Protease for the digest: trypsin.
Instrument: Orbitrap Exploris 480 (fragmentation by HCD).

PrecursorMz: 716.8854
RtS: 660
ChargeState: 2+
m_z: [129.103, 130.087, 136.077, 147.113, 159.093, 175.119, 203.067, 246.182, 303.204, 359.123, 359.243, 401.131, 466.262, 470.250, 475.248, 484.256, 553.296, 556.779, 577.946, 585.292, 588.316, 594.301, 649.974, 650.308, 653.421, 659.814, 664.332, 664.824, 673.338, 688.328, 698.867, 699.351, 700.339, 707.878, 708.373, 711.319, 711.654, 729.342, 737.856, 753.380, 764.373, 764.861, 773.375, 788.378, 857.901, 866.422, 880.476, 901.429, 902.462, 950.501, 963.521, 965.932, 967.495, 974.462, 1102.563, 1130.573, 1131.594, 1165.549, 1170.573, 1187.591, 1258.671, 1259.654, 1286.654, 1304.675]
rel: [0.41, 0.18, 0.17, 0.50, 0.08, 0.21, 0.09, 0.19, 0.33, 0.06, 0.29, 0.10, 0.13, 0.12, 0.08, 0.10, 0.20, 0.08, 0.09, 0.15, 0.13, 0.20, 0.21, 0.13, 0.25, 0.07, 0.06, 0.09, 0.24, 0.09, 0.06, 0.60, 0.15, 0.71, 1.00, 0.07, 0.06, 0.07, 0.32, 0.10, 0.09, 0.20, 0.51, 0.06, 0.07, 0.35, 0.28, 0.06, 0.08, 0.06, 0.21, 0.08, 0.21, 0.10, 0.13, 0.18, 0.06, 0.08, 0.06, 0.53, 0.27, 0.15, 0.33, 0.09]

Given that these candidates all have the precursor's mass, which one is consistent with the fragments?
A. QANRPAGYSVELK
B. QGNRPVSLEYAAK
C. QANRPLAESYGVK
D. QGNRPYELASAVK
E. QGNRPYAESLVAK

C

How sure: very strong
Marked peaks: y1 (147.11), y2 (246.18), y3 (303.20), y4 (466.26), y5 (553.30), y7 (753.38), y9 (963.52), y12 (1304.68), b4 (470.25), b8 (880.48), b9 (967.50), b9++ (484.26), b10 (1130.57), b11 (1187.59), b11++ (594.30), b12 (1286.65), y1-H2O (129.10), y1-NH3 (130.09), y6-H2O (664.33), b9-H2O++ (475.25), b10-H2O++ (556.78), b11-NH3 (1170.57), b11-H2O++ (585.29), a10 (1102.56), p-H2O++ (707.88), p-NH3++ (708.37), imm Y (136.08)